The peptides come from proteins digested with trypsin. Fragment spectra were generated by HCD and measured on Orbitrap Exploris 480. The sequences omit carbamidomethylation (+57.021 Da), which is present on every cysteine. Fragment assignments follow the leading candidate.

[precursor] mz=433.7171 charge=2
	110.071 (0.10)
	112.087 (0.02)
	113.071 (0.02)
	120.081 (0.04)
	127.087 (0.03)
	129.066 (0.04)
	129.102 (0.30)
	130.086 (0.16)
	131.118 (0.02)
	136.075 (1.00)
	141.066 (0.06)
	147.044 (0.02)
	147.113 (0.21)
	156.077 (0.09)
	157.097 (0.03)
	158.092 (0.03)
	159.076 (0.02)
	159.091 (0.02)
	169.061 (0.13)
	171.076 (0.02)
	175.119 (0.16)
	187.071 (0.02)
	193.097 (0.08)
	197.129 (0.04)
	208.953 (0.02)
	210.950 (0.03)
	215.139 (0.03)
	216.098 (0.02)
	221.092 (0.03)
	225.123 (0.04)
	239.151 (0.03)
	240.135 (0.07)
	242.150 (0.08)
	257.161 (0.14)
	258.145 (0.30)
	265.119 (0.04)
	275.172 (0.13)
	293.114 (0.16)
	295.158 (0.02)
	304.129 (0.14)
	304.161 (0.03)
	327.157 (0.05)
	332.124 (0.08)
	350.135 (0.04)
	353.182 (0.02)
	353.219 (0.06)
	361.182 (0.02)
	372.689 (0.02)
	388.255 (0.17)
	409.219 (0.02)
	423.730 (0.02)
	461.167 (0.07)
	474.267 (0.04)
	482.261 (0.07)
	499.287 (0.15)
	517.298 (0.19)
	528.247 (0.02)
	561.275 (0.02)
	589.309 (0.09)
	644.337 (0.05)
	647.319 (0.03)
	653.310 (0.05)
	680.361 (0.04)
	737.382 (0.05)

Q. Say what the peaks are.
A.
y1: 147.113
y2: 275.172
y3: 388.255
y4: 517.298
y5: 680.361
y6: 737.382
b2: 187.071
b3: 350.135
y1-H2O: 129.102
y1-NH3: 130.086
y2-H2O: 257.161
y2-NH3: 258.145
y4-H2O: 499.287
b2-H2O: 169.061
b3-H2O: 332.124
b4-H2O: 461.167
a2: 159.076
int. GY-CO: 193.097
int. GY: 221.092
int. IQ: 242.150
int. YE-CO: 265.119
int. YE: 293.114
Imm-Y: 136.075

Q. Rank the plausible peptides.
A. EGYEIQK - 99%

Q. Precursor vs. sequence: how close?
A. Calculated m/z 433.7164 implies an error of +1.7 ppm.

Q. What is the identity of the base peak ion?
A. The annotation at m/z 136.075 is Imm-Y, which stands for the immonium ion of tyrosine.

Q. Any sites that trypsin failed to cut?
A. None.